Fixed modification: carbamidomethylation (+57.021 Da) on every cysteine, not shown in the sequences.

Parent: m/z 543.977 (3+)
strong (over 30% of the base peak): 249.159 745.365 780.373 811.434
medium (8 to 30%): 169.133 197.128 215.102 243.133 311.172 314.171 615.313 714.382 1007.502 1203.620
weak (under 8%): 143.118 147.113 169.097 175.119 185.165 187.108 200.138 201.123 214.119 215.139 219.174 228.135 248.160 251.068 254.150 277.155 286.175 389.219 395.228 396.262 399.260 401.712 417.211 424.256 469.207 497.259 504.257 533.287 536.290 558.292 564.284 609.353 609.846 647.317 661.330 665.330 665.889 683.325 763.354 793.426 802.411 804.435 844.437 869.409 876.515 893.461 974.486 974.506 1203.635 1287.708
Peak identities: no ion series assigned
Leading candidate: unassigned
Observed mass: 1628.909 Da

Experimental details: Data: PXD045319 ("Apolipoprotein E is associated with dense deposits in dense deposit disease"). The sample was sourced from Homo sapiens. Sample details: material: laser-microdissected glomeruli (FFPE kidney biopsy); clinical group: C3 glomerulonephritis. Digestion of the proteins employed trypsin.